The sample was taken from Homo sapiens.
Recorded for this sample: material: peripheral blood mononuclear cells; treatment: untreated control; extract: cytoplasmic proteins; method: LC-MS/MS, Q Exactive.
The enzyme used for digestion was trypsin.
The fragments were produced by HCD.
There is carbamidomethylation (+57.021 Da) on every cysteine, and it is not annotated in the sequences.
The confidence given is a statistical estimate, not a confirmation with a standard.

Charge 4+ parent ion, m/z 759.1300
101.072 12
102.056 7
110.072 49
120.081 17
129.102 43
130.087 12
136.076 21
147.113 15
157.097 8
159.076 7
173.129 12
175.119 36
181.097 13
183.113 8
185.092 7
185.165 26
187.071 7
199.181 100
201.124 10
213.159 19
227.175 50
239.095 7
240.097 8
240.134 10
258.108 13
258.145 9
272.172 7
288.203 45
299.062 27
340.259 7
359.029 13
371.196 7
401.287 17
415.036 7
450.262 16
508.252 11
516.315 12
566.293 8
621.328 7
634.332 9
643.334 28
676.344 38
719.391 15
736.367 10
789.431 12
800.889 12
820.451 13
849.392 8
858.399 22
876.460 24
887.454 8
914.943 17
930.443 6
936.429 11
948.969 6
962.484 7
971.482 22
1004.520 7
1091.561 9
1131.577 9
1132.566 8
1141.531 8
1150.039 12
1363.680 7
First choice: LIEQIHPSKDENQHSNASQSLCDIIR selected as M+1 (good)
Elemental formula: C126H206N40O45S
Cleavages seen: 12 of 25
From protein: Serine/threonine-protein phosphatase 6 regulatory subunit 1 (PPP6R1, Q9UPN7)
Position in protein: 195-220
Order not fixed by the main ion series: E3-H6, P7-D10, E11-A17
Labelled peaks: immonium Q 101.07; immonium E 102.06; immonium H 110.07; int. PS-28 157.10; int. AS 159.08; int. SL-28 173.13; y1 175.12; int. SL-18 183.11; int. PS 185.09; a2 199.18; int. SL 201.12; b2 227.18; int. EQ-18 240.10; int. EQ 258.11; y2 288.20; int. IEQ 371.20; y3 401.29; int. EQIH 508.25; y4 516.32; y5 676.34; y6 789.43; y7 876.46; y16(2+) 936.43; b17(2+) 971.48; y8 1004.52; y9 1091.56; y20-17(2+) 1141.53; y20(2+) 1150.04